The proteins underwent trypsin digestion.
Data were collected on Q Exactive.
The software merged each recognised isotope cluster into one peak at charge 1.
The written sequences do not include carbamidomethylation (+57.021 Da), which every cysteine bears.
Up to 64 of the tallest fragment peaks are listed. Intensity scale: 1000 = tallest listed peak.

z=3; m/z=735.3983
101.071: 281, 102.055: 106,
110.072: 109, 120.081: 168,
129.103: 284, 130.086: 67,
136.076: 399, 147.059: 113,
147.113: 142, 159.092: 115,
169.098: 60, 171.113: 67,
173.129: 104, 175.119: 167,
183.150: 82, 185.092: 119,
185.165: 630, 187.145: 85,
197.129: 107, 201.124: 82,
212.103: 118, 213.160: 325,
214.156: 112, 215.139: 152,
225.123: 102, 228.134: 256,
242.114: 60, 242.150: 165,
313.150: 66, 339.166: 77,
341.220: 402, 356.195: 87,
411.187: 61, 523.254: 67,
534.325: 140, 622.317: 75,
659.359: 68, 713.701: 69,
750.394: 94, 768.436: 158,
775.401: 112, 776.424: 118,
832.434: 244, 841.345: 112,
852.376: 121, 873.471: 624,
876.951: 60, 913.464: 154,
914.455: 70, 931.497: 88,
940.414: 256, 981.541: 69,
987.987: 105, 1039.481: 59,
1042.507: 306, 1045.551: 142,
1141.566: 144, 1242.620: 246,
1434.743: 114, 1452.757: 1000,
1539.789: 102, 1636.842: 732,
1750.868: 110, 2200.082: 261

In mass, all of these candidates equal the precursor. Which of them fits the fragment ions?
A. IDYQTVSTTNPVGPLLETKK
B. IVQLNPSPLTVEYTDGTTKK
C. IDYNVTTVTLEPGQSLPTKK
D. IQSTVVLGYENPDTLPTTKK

Candidate B. Matching b and y ions: 1 for A, 13 for B, 1 for C and 2 for D.

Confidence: 0.99
Identified fragments:
  1452.757 y13
  1636.842 y15
  185.165 a2
  341.220 b3
  136.076 immonium Y
  213.160 b2
  1042.507 y9
  129.103 y1-H2O
  101.071 immonium Q
  228.134 int VQ
  1242.620 y11
  242.150 int QL
  913.464 y8
  215.139 int LT
  1141.566 y10
  147.113 y1
  534.325 y5
  185.092 int PS
  212.103 int NP
  1434.743 y13-H2O
  214.156 int QL-CO
  1750.868 y16
  197.129 int LT-H2O
  102.055 immonium E
  173.129 int TV-CO
  1539.789 y14
  750.394 y7
  356.195 int QLN
  187.145 int LT-CO
  201.124 int TV
  130.086 y1-NH3